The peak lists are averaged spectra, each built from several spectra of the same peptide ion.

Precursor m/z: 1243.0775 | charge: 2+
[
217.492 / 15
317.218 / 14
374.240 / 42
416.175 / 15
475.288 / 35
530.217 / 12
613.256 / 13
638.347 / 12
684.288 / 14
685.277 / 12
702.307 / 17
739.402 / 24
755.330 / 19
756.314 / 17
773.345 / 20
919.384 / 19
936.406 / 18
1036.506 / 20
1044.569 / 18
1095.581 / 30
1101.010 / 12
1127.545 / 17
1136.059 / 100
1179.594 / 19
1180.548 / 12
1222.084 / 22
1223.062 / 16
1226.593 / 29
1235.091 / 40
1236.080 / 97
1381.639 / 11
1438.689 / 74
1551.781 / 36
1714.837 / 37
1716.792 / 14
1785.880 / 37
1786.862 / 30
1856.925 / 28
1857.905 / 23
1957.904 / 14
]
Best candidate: DDQN(deam)SPLYIGNGDRAETYTGGLK
Confidence: 90%
Next best: -
Molecular formula: C105H161N29O41
Cleavages seen: 9 of 22
Stretches of unproven order: D1-L7, G10-D13, R14-E16, G21-K23
Peak labels: y3 (317.218), y4 (374.240), y5 (475.288), y6 (638.347), y7 (739.402), y10 (1095.581), y14 (1438.689), y15 (1551.781), y16 (1714.837)

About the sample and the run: Source species: Escherichia coli. Peptide fragmentation: HCD.